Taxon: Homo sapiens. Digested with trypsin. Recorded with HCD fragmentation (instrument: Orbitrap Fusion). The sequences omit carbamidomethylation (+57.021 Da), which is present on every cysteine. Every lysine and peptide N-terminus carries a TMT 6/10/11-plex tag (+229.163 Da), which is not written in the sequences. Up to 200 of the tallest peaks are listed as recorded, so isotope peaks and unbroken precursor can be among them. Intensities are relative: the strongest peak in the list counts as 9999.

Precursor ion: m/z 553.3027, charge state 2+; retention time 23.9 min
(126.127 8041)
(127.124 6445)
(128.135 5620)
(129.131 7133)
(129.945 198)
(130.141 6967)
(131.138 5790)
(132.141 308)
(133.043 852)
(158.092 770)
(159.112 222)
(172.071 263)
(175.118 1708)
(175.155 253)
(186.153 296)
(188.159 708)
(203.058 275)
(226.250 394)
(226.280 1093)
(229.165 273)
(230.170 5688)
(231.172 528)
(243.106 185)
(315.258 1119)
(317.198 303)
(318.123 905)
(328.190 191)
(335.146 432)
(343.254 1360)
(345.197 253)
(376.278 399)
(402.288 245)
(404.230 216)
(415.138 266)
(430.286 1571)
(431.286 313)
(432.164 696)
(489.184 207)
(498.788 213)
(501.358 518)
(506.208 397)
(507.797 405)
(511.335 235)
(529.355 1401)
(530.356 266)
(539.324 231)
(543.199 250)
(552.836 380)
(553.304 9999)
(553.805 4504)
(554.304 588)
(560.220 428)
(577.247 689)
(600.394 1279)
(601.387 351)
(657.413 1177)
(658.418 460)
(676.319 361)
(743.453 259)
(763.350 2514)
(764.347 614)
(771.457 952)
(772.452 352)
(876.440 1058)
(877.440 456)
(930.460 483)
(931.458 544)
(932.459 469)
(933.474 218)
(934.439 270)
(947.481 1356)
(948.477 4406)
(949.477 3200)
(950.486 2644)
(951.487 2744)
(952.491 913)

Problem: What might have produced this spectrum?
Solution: {"LSVAGNCR": "99%"}

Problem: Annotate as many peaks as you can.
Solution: 126.13 = reporter | 127.12 = reporter | 128.14 = reporter | 129.13 = reporter | 130.14 = reporter | 131.14 = reporter | 132.14 = reporter isotope | 133.04 = C(cam) immonium | 158.09 = y1-NH3 | 172.07 = internal GN | 175.12 = y1 | 230.17 = cleaved tag | 231.17 = cleaved tag isotope | 243.11 = internal AGN | 315.26 = a1 | 318.12 = y2-NH3 | 335.15 = y2 | 343.25 = b1 | 402.29 = a2 | 430.29 = b2 | 431.29 = b2 isotope | 432.16 = y3-NH3 | 489.18 = y4-NH3 | 501.36 = a3 | 506.21 = y4 | 529.36 = b3 | 530.36 = b3 isotope | 553.30 = parent(2+) | 553.81 = parent(2+) isotope | 554.30 = parent(2+) 2nd isotope | 560.22 = y5-NH3 | 577.25 = y5 | 600.39 = b4 | 657.41 = b5 | 658.42 = b5 isotope | 676.32 = y6 | 763.35 = y7 | 764.35 = y7 isotope | 771.46 = b6

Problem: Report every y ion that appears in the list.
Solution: y1, y2, y4, y5, y6 and y7.

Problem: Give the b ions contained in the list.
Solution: b1, b2, b3, b4, b5 and b6.

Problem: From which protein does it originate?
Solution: NADH-ubiquinone oxidoreductase 75 kDa subunit, mitochondrial (NDUFS1, P28331), residues 69 to 76.